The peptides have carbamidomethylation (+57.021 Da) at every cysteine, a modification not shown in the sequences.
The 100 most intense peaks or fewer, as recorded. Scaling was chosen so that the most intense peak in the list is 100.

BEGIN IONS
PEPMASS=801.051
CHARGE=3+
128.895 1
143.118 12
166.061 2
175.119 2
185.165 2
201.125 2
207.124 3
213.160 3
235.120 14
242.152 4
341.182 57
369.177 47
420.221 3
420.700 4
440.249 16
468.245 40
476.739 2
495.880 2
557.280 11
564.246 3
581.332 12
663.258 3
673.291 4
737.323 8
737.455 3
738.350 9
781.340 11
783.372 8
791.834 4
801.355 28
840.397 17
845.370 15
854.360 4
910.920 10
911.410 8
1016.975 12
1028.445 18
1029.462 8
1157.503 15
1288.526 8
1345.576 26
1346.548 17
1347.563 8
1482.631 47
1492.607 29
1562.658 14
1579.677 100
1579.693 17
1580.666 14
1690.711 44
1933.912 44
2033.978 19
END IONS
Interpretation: (-17.03)-QSGIVLLQPHGMEGMGPEHSSAR (confident)
Mods: cyclisation to pyroglutamate on the N-terminus; Calculated mass: 2400.1314 Da; Bonds covered: 15 of 22; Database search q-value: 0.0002; Protein: 2-oxoglutarate dehydrogenase, mitochondrial (LOC113495459, A0A7E5VP95); Observed mass: 2400.131 Da; Order taken from the database: Q1-I4, G14-M15, P17-E18, S20-A22
Annotation:
1579.677	y15
341.182	a4
369.177	b4
1482.631	y14
1690.711	y16-NH3
1933.912	y18
468.245	b5
1345.576	y13
1028.445	y10
840.397	y8
440.249	a5
845.370	y16-H2O^2+
1157.503	y11
235.120	int PH
1562.658	y15-NH3
1016.975	y19^2+
581.332	b6
781.340	y15-H2O^2+
557.280	y5
910.920	y17^2+
783.372	y7
1288.526	y12
420.700	y8^2+
242.152	int LQ
854.360	y16^2+
673.291	y13^2+
213.160	int IV
420.221	y4
207.124	int PH-CO
175.119	y1
185.165	int IV-CO

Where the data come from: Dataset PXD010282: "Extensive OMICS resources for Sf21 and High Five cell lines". The study's record names Spodoptera frugiperda and Trichoplusia ni. Peptides were produced with trypsin as the protease. Peaks come from MaxQuant's processed lists, in which most multiply charged fragments are given as 1+.